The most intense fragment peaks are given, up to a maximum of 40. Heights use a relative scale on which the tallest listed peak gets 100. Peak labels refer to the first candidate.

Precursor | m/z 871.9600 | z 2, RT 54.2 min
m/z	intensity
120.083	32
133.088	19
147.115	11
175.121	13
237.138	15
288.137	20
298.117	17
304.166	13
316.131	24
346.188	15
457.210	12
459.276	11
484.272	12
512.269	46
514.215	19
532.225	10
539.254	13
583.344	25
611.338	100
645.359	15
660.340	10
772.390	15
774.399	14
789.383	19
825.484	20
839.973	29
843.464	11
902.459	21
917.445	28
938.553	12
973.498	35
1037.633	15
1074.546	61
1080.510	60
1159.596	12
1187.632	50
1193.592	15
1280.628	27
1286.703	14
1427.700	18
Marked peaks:
175.121,y1
346.188,y3
457.210,b5
459.276,y4
539.254,b6-NH3
645.359,y5
774.399,y6
902.459,y7
973.498,y8
1074.546,y9
1187.632,y10
1286.703,y11
Assignment: IGNGDVLTAQEWLNGR, secure
PTMs: none | Theoretical neutral mass: 1741.8747 Da | Mass error: +17.6 ppm | Matched intensity: 29% | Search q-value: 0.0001 | Precursor neutral mass: 1741.905 Da

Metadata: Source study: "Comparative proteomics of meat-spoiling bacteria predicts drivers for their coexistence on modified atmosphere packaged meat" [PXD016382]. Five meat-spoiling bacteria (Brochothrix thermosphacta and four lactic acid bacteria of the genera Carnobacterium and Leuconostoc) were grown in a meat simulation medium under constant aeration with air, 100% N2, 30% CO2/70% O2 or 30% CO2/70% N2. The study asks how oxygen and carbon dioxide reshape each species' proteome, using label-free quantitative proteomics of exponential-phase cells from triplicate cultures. Recorded for this sample: material: bacterial cells; medium: meat simulation medium; time: exponential growth phase. Digest: trypsin. How were the spectra acquired? On Q Exactive HF-X, using HCD.